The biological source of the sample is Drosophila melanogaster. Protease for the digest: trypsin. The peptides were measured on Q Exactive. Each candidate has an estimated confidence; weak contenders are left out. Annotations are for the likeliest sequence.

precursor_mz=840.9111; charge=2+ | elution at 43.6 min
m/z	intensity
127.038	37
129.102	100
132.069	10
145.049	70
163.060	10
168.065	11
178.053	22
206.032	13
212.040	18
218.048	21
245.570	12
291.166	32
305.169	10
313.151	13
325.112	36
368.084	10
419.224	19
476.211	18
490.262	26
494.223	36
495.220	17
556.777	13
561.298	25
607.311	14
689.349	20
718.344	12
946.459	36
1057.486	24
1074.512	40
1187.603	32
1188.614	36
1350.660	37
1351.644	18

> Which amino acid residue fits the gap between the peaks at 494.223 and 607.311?
Gap of 113.088 observed, consistent with residue mass 113.084 for leucine or isoleucine (L/I).

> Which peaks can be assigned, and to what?
291.166: y3
419.224: y4
490.262: y5
561.298: y6
689.349: y7
946.459: y9
1074.512: y10
1187.603: y11
1350.660: y12
494.223: b4
607.311: b5
129.102: y1-H2O
1057.486: y10-NH3
313.151: b3-H2O
476.211: b4-H2O
718.344: b6-NH3
1188.614: y11 isotope

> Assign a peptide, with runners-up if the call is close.
SDKYLQEQQAAQGSK (99%)

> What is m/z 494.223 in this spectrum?
Peak at m/z 494.223, assigned b4: the first 4 residues (SDKY), charge 1+.